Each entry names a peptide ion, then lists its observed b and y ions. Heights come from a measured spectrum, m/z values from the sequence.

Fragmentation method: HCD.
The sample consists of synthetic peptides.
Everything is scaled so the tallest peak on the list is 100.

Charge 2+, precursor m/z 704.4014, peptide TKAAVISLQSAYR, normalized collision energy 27
add_peak(175.119, 4.3) <y1>
add_peak(230.150, 40.6) <b2>
add_peak(301.187, 18.1) <b3>
add_peak(338.182, 3.9) <y2>
add_peak(372.224, 19.5) <b4>
add_peak(409.219, 1.5) <y3>
add_peak(471.293, 34.5) <b5>
add_peak(496.251, 8.3) <y4>
add_peak(584.377, 27.5) <b6>
add_peak(624.310, 14.9) <y5>
add_peak(653.878, 9.7) <y12++>
add_peak(671.409, 7.1) <b7>
add_peak(737.394, 15.6) <y6>
add_peak(784.493, 5.5) <b8>
add_peak(824.426, 71.3) <y7>
add_peak(912.551, 4.7) <b9>
add_peak(937.510, 100.0) <y8>
add_peak(1036.579, 42.2) <y9>
add_peak(1107.616, 40.1) <y10>
add_peak(1178.653, 81.6) <y11>

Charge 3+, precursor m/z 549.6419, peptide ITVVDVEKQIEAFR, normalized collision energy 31
add_peak(175.119, 3.3) <y1>
add_peak(215.139, 21.8) <b2>
add_peak(314.207, 1.9) <b3>
add_peak(322.187, 2.2) <y2>
add_peak(393.224, 7.1) <y3>
add_peak(446.256, 2.8) <y7++>
add_peak(510.777, 4.6) <y8++>
add_peak(522.267, 11.0) <y4>
add_peak(560.311, 11.1) <y9++>
add_peak(617.825, 44.2) <y10++>
add_peak(635.351, 9.0) <y5>
add_peak(667.359, 63.1) <y11++>
add_peak(716.893, 100.0) <y12++>
add_peak(763.410, 12.7) <y6>
add_peak(767.417, 85.4) <y13++>
add_peak(891.505, 7.8) <y7>
add_peak(1012.567, 1.2) <b9>
add_peak(1020.547, 8.4) <y8>
add_peak(1119.616, 2.5) <y9>
add_peak(1234.643, 4.4) <y10>
add_peak(1333.711, 1.8) <y11>

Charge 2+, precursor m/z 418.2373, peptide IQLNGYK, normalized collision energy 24
add_peak(147.113, 4.1) <y1>
add_peak(242.150, 33.3) <b2>
add_peak(297.666, 0.2) <y5++>
add_peak(310.176, 2.2) <y2>
add_peak(355.234, 1.7) <b3>
add_peak(361.695, 3.7) <y6++>
add_peak(367.198, 6.7) <y3>
add_peak(469.277, 0.2) <b4>
add_peak(481.241, 11.4) <y4>
add_peak(526.298, 0.3) <b5>
add_peak(594.325, 100.0) <y5>
add_peak(722.383, 55.4) <y6>

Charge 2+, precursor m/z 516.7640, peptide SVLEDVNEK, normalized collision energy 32
add_peak(147.113, 3.1) <y1>
add_peak(187.108, 52.4) <b2>
add_peak(276.155, 5.0) <y2>
add_peak(300.192, 5.6) <b3>
add_peak(390.198, 20.1) <y3>
add_peak(423.714, 6.6) <y7++>
add_peak(429.234, 3.7) <b4>
add_peak(473.248, 0.6) <y8++>
add_peak(489.267, 17.3) <y4>
add_peak(544.261, 0.3) <b5>
add_peak(604.294, 43.3) <y5>
add_peak(733.336, 53.3) <y6>
add_peak(846.420, 100.0) <y7>
add_peak(945.489, 0.7) <y8>

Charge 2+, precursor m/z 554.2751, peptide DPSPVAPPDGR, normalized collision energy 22
add_peak(213.087, 12.8) <b2>
add_peak(232.140, 13.4) <y2>
add_peak(300.119, 44.2) <b3>
add_peak(306.659, 1.6) <y6++>
add_peak(397.172, 3.2) <b4>
add_peak(404.719, 100.0) <y8++>
add_peak(444.220, 2.0) <y4>
add_peak(448.235, 44.2) <y9++>
add_peak(496.240, 10.9) <b5>
add_peak(496.762, 5.9) <y10++>
add_peak(541.273, 80.2) <y5>
add_peak(567.277, 42.7) <b6>
add_peak(612.310, 27.6) <y6>
add_peak(664.330, 1.5) <b7>
add_peak(711.378, 9.2) <y7>
add_peak(808.431, 63.5) <y8>
add_peak(876.410, 6.1) <b9>
add_peak(895.463, 12.1) <y9>

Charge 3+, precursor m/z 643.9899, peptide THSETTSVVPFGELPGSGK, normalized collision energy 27
add_peak(147.113, 0.3) <y1>
add_peak(204.134, 1.0) <y2>
add_peak(223.124, 0.3) <y5++>
add_peak(239.114, 2.1) <b2>
add_peak(291.166, 0.6) <y3>
add_peak(326.146, 0.8) <b3>
add_peak(344.187, 0.2) <y7++>
add_peak(348.188, 0.6) <y4>
add_peak(372.662, 1.5) <b7++>
add_peak(422.196, 4.4) <b8++>
add_peak(445.241, 23.3) <y5>
add_peak(455.188, 1.5) <b4>
add_peak(471.730, 2.6) <b9++>
add_peak(494.759, 100.0) <y10++>
add_peak(520.256, 1.9) <b10++>
add_peak(544.293, 9.1) <y11++>
add_peak(556.236, 1.8) <b5>
add_peak(558.325, 5.2) <y6>
add_peak(593.791, 0.2) <b11++>
add_peak(657.284, 3.2) <b6>
add_peak(686.823, 0.2) <b13++>
add_peak(687.367, 2.7) <y7>
add_peak(743.365, 0.3) <b14++>
add_peak(744.389, 16.3) <y8>
add_peak(843.384, 31.5) <b8>
add_peak(891.457, 11.1) <y9>
add_peak(942.453, 27.2) <b9>
add_peak(988.510, 58.8) <y10>
add_peak(1087.578, 1.4) <y11>
add_peak(1372.638, 0.2) <b13>

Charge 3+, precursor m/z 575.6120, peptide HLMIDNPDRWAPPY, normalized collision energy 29
add_peak(182.081, 35.5) <y1>
add_peak(251.150, 21.1) <b2>
add_peak(279.134, 39.5) <y2>
add_peak(362.676, 0.6) <b6++>
add_peak(376.187, 54.8) <y3>
add_peak(382.191, 4.1) <b3>
add_peak(447.224, 0.4) <y4>
add_peak(495.275, 2.9) <b4>
add_peak(501.246, 1.4) <y8++>
add_peak(546.766, 7.6) <b9++>
add_peak(610.302, 6.0) <b5>
add_peak(639.806, 19.9) <b10++>
add_peak(675.325, 100.0) <b11++>
add_peak(723.851, 5.4) <b12++>
add_peak(724.345, 6.3) <b6>
add_peak(789.404, 0.4) <y6>
add_peak(904.431, 0.8) <y7>
add_peak(1001.484, 1.1) <y8>
add_peak(1092.526, 0.5) <b9>
add_peak(1349.642, 0.4) <b11>

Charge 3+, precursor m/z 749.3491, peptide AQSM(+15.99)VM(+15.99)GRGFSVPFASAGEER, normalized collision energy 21
add_peak(200.103, 13.3) <b2>
add_peak(304.162, 2.0) <y2>
add_peak(447.202, 1.9) <b8++>
add_peak(482.230, 100.0) <y9++>
add_peak(490.226, 4.5) <y4>
add_peak(531.764, 5.3) <y10++>
add_peak(533.239, 1.5) <b5>
add_peak(549.247, 7.8) <b10++>
add_peak(561.263, 4.8) <y5>
add_peak(592.763, 14.8) <b11++>
add_peak(642.297, 31.0) <b12++>
add_peak(648.295, 9.9) <y6>
add_peak(690.824, 3.8) <b13++>
add_peak(719.332, 10.0) <y7>
add_peak(764.358, 5.2) <b14++>
add_peak(783.887, 4.0) <y15++>
add_peak(799.876, 3.7) <b15++>
add_peak(843.392, 1.6) <b16++>
add_peak(857.404, 3.5) <y16++>
add_peak(866.400, 7.6) <y8>
add_peak(906.939, 4.2) <y17++>
add_peak(907.422, 2.6) <b18++>
add_peak(963.453, 82.4) <y9>
add_peak(971.943, 1.6) <b19++>
add_peak(980.456, 2.5) <y18++>
add_peak(1023.972, 25.5) <y19++>
add_peak(1062.521, 2.4) <y10>
add_peak(1149.553, 3.1) <y11>
add_peak(1184.519, 2.2) <b11>
add_peak(1283.587, 27.3) <b12>

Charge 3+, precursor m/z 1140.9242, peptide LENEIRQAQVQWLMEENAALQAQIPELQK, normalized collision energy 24
add_peak(147.113, 3.2) <y1>
add_peak(275.171, 4.1) <y2>
add_peak(388.255, 6.0) <y3>
add_peak(614.351, 100.0) <y5>
add_peak(655.347, 4.6) <b11++>
add_peak(727.435, 15.4) <y6>
add_peak(748.386, 7.3) <b12++>
add_peak(755.405, 2.4) <b6>
add_peak(804.928, 7.9) <b13++>
add_peak(855.493, 9.7) <y7>
add_peak(870.448, 3.8) <b14++>
add_peak(926.531, 18.4) <y8>
add_peak(934.970, 3.1) <b15++>
add_peak(954.500, 3.7) <b8>
add_peak(999.491, 3.5) <b16++>
add_peak(1054.589, 18.1) <y9>
add_peak(1056.513, 5.4) <b17++>
add_peak(1056.543, 5.4) <y18++>
add_peak(1082.559, 5.3) <b9>
add_peak(1092.031, 19.0) <b18++>
add_peak(1120.573, 2.8) <y19++>
add_peak(1127.550, 11.6) <b19++>
add_peak(1167.673, 16.2) <y10>
add_peak(1181.627, 10.1) <b10>
add_peak(1184.092, 7.4) <b20++>
add_peak(1238.710, 14.5) <y11>
add_peak(1248.121, 6.6) <b21++>
add_peak(1283.640, 6.1) <b22++>
add_peak(1347.669, 8.6) <b23++>
add_peak(1404.211, 21.5) <b24++>
add_peak(1423.790, 4.0) <y13>
add_peak(1495.765, 3.6) <b12>
add_peak(1608.849, 4.4) <b13>
add_peak(1739.890, 3.3) <b14>

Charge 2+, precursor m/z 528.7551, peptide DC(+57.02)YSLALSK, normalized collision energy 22
add_peak(147.113, 3.2) <y1>
add_peak(234.145, 13.2) <y2>
add_peak(276.065, 57.6) <b2>
add_peak(347.229, 6.6) <y3>
add_peak(391.226, 1.0) <y7++>
add_peak(418.266, 9.9) <y4>
add_peak(439.128, 7.1) <b3>
add_peak(471.242, 10.9) <y8++>
add_peak(526.160, 3.4) <b4>
add_peak(531.350, 9.3) <y5>
add_peak(618.382, 44.5) <y6>
add_peak(639.244, 0.6) <b5>
add_peak(710.281, 4.0) <b6>
add_peak(781.445, 100.0) <y7>
add_peak(823.365, 2.3) <b7>
add_peak(910.398, 0.4) <b8>

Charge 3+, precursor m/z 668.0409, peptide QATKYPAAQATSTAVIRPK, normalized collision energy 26
add_peak(147.113, 47.1) <y1>
add_peak(200.103, 28.0) <b2>
add_peak(244.166, 19.7) <y2>
add_peak(400.267, 18.1) <y3>
add_peak(436.272, 32.2) <y8++>
add_peak(480.251, 37.7) <b9++>
add_peak(486.795, 31.0) <y9++>
add_peak(513.351, 34.5) <y4>
add_peak(515.769, 43.8) <b10++>
add_peak(592.309, 23.0) <b5>
add_peak(612.419, 68.9) <y5>
add_peak(683.456, 86.9) <y6>
add_peak(705.907, 82.6) <y14++>
add_peak(784.504, 50.6) <y7>
add_peak(787.438, 67.4) <y15++>
add_peak(831.436, 34.6) <b8>
add_peak(851.486, 29.0) <y16++>
add_peak(871.536, 100.0) <y8>
add_peak(879.979, 27.9) <b17++>
add_peak(902.010, 58.5) <y17++>
add_peak(972.584, 81.3) <y9>
add_peak(1043.621, 35.3) <y10>

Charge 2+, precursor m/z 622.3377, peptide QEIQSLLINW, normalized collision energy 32
add_peak(205.097, 85.5) <y1>
add_peak(258.108, 25.2) <b2>
add_peak(319.140, 100.0) <y2>
add_peak(371.193, 37.0) <b3>
add_peak(432.224, 7.9) <y3>
add_peak(499.251, 15.3) <b4>
add_peak(586.283, 17.5) <b5>
add_peak(699.367, 42.4) <b6>
add_peak(812.451, 49.2) <b7>

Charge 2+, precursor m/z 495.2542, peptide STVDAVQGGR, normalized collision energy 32
add_peak(175.119, 3.2) <y1>
add_peak(189.087, 28.9) <b2>
add_peak(232.140, 1.4) <y2>
add_peak(258.648, 0.6) <y5++>
add_peak(288.155, 0.9) <b3>
add_peak(289.162, 17.6) <y3>
add_peak(294.167, 0.6) <y6++>
add_peak(401.214, 2.8) <y8++>
add_peak(403.182, 4.6) <b4>
add_peak(417.220, 35.5) <y4>
add_peak(451.738, 0.2) <y9++>
add_peak(474.219, 2.9) <b5>
add_peak(516.289, 34.7) <y5>
add_peak(573.288, 1.0) <b6>
add_peak(587.326, 48.2) <y6>
add_peak(702.353, 100.0) <y7>
add_peak(801.421, 47.9) <y8>
add_peak(902.469, 0.6) <y9>